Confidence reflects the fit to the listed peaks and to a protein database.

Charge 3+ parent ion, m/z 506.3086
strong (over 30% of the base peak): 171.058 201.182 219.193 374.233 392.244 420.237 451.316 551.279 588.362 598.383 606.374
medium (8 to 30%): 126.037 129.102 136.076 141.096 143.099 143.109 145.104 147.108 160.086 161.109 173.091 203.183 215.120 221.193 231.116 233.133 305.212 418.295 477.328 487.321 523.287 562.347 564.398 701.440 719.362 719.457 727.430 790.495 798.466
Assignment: [+304.2054]-SLTIAEFK[+304.2054]
Reliability: confident, 99%
Next best: none found
Chemical formula: C56[13C]14H117N15[15N]2O19 | Precursor mass error: -5.4 ppm | Bond coverage: 6 of 7 | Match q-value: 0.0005 | Protein match: Tubulin-folding cofactor B (Tbcb, Q9D1E6) | Protein positions: 31-38 | Species: Mus musculus
Identified fragments: 451.316: y1; 598.383: y2; 727.430: y3; 798.466: y4; 392.244: b1; 606.374: b3; 719.457: b4; 790.495: b5; 487.321: b2-H2O; 588.362: b3-H2O; 701.440: b4-H2O; 477.328: a2; 305.212: whole tag

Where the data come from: Species: Mus musculus. The sample: material: cultured fibroblast cells; time: 24 h treatment; medium: DMEM with 10% fetal bovine serum; mixed in run: normal NIH-3T3 and Ras-transformed NIH-3T3 cells treated with vehicle (DMSO), geldanamycin, PU-H71 or pochoxime A. Proteolysis was carried out with trypsin. The mass spectrometer used for acquisition was TripleTOF 5600.